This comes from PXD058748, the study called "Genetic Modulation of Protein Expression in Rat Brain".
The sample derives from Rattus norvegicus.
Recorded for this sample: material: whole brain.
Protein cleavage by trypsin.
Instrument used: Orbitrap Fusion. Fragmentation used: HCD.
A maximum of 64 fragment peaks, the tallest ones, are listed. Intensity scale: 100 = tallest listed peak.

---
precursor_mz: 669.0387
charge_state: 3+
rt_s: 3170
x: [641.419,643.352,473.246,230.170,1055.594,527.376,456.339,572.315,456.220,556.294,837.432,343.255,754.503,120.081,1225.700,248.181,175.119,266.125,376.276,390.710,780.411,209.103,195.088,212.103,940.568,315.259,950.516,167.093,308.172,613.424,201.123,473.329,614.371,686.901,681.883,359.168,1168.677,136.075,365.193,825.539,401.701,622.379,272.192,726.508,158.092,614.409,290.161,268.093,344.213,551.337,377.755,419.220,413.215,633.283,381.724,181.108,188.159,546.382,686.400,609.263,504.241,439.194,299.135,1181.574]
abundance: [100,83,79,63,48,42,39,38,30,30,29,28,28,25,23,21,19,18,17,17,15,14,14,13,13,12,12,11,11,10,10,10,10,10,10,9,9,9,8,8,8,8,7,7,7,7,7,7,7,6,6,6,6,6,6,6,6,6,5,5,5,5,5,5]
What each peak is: 175.119: y1; 473.246: y4; 572.315: y5; 643.352: y6; 780.411: y7; 390.710: y7++; 837.432: y8; 419.220: y8++; 950.516: y9; 343.255: b1; 456.339: b2; 527.376: b3; 641.419: b4; 754.503: b5; 825.539: b6; 940.568: b7; 1055.594: b8; 1168.677: b9; 1225.700: b10; 681.883: b11++; 158.092: y1-NH3; 359.168: y3-NH3; 456.220: y4-NH3; 315.259: a1; 613.424: a4; 726.508: a5; 167.093: internal GH-CO; 181.108: internal HA-CO; 195.088: internal GH; 209.103: internal HA; 212.103: internal PN; 266.125: internal GHA; 299.135: internal PNS; 308.172: internal LGH; 365.193: internal GHAV; 230.170: tag ion
Proposed peptide: [+229.1629]-LLANLADDLGHAVPNSR
Estimated probability: 0.99
Modified residues: a TMT 6/10/11-plex tag on the N-terminus
Calculated monoisotopic mass: 2004.0955 Da
Neutral mass: 2004.094 Da
Residues the ladder does not order: P14-S16